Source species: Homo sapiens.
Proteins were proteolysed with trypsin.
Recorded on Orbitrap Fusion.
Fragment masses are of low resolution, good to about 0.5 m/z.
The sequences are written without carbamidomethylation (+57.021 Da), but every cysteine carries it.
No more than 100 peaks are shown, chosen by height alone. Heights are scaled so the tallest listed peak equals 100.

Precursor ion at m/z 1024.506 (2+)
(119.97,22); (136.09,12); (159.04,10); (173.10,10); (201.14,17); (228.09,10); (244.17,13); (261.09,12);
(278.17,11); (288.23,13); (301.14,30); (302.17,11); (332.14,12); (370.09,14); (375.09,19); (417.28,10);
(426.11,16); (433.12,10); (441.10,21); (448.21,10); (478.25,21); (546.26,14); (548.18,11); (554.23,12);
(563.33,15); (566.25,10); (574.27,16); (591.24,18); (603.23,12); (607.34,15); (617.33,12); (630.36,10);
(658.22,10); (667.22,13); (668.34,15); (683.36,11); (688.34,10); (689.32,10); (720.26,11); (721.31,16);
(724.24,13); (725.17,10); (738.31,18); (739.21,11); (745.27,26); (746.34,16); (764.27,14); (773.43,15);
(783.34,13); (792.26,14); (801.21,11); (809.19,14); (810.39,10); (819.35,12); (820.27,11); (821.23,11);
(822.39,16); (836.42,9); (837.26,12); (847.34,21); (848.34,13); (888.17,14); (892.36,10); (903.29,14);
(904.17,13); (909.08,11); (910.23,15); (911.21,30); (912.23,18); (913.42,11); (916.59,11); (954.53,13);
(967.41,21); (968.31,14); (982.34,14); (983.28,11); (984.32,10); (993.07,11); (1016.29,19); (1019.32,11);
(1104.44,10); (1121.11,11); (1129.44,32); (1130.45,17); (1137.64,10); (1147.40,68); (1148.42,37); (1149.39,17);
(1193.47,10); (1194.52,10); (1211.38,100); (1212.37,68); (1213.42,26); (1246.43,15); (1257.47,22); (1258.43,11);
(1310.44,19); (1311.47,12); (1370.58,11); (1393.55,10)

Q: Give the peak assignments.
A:
y3	301.14
y4	448.21
y9	967.41
y11	1211.38
b2	201.14
b4	478.25
b5	591.24
b6	738.31
b7	837.26
y8-H2O	892.36
b5-NH3	574.27
b6-H2O	720.26
b6-NH3	721.31
b7-H2O	819.35
a2	173.10
a5	563.33
imm(F)	119.97
imm(Y)	136.09
b6 13C	739.21
y9 13C	968.31
y11 13C	1212.37

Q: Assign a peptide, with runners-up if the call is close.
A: LSYNIM[Oxidation]VPFGPFAFM[Oxidation]PGK, firm

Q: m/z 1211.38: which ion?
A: For m/z 1211.38, the assignment is y11: the last 11 residues (PFGPFAFMPGK), charge 1+.